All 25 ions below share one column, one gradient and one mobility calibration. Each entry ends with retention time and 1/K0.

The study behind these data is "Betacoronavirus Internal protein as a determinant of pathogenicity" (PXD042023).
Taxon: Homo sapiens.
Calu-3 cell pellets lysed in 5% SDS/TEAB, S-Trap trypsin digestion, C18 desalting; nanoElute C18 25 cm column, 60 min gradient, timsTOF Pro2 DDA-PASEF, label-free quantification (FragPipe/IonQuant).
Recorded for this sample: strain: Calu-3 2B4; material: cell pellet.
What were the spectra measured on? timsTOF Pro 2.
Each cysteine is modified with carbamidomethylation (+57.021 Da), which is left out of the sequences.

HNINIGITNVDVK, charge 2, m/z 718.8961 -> 1/K0 1.012, RT 31.8 min
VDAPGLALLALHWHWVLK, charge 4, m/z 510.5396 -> 1/K0 0.825, RT 51.9 min
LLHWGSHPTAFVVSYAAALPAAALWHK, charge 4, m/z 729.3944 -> 1/K0 1.077, RT 47.8 min
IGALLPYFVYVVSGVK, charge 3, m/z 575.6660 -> 1/K0 0.871, RT 56.2 min
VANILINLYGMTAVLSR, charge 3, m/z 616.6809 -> 1/K0 0.903, RT 55.5 min
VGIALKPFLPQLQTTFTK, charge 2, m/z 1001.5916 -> 1/K0 1.239, RT 47.5 min
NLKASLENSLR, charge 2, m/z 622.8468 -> 1/K0 0.953, RT 23.6 min
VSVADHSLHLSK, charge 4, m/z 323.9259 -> 1/K0 0.710, RT 18.1 min
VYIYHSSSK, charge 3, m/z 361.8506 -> 1/K0 0.732, RT 10.4 min
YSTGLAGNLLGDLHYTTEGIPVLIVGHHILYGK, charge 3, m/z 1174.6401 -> 1/K0 1.390, RT 52.5 min
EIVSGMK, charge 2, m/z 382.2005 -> 1/K0 0.730, RT 14.8 min
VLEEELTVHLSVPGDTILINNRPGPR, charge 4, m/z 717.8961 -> 1/K0 1.016, RT 44.2 min
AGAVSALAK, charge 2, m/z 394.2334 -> 1/K0 0.745, RT 13.5 min
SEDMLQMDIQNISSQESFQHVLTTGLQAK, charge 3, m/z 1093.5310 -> 1/K0 1.129, RT 50.0 min
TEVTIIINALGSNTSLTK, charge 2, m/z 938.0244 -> 1/K0 1.259, RT 47.8 min
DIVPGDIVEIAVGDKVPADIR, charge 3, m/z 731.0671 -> 1/K0 0.945, RT 50.0 min
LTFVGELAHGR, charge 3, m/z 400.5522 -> 1/K0 0.774, RT 29.4 min
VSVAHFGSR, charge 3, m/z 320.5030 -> 1/K0 0.698, RT 14.4 min
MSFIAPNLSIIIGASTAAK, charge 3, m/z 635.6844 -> 1/K0 0.941, RT 52.6 min
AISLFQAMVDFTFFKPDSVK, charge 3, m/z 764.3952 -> 1/K0 0.991, RT 56.6 min
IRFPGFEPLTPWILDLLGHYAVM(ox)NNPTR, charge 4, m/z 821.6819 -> 1/K0 1.038, RT 56.9 min
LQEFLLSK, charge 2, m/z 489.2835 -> 1/K0 0.828, RT 31.3 min
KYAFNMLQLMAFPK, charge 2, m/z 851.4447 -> 1/K0 1.164, RT 48.3 min
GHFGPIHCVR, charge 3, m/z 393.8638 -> 1/K0 0.778, RT 13.3 min
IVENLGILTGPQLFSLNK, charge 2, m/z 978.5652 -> 1/K0 1.190, RT 51.2 min